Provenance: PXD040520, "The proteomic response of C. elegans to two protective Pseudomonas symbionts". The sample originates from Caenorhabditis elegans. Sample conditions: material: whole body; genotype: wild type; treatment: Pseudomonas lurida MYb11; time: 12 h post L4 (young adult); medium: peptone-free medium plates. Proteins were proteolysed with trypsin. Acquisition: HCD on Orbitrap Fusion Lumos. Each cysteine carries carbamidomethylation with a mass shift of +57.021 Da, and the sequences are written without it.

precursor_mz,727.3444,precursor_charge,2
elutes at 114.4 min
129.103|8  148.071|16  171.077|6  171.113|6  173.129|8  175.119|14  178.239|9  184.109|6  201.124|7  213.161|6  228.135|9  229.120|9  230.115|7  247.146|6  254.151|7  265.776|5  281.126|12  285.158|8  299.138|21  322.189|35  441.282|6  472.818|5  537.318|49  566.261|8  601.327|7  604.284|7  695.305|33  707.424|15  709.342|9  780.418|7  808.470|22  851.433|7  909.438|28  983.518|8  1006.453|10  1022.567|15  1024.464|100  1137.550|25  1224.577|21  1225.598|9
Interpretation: AGTSIDTIEEDFR
P(correct): 99%
Molecular formula: C61H96N16O25 | Matched intensity: 56% | Bonds covered: 8 of 12 | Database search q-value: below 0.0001 | Source protein: Alpha-actinin, sarcomeric (atn-1, Q23158) | Residues: 54-66
Annotated peaks:
175.119 → y1
322.189 → y2
566.261 → y4
695.305 → y5
909.438 → y7
1024.464 → y8
1137.550 → y9
1224.577 → y10
230.115 → b3
1006.453 → y8-H2O
604.284 → y10-NH3^2+
299.138 → b4-H2O
173.129 → internal SI-CO
201.124 → internal SI
229.120 → internal ID